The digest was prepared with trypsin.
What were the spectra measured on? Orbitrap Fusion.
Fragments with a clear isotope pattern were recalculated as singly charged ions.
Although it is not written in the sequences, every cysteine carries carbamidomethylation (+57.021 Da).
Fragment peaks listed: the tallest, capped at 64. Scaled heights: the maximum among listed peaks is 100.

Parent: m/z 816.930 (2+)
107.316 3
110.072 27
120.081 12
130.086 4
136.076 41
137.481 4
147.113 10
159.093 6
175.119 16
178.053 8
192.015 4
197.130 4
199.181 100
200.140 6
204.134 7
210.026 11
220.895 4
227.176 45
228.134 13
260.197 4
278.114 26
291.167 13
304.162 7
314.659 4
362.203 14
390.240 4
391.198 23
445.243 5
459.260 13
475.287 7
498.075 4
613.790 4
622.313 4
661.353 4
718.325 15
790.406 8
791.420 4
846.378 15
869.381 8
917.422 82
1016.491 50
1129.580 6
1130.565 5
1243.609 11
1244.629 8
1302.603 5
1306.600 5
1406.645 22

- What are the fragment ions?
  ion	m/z
y1 +R	175.119
y2 +E	304.162
y5 +NNW	718.325
y6 +Q	846.378
y7 +A	917.422
y8 +V	1016.491
y9 +L	1129.580
y10 +N	1243.609
y10++	622.313
b2 +LL	227.176
b3 +Y	390.240
y10-NH3++	613.790
a2	199.181
NL-CO internal	200.140
NL internal	228.134
YN internal	278.114
LYN internal	391.198
Imm-Y	136.076
Imm-W	159.093

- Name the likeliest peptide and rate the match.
  LLYNLVAQNNWER, very strong

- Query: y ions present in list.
  y1, y2, y5, y6, y7, y8, y9 and y10.

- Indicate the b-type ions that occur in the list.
  b2 and b3.

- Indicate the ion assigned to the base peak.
  m/z 199.181 corresponds to a2, i.e. the first 2 residues (LL), charge 1+, minus CO.

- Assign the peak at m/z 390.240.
  The peak at m/z 390.240 is b3: the first 3 residues (LLY), charge 1+.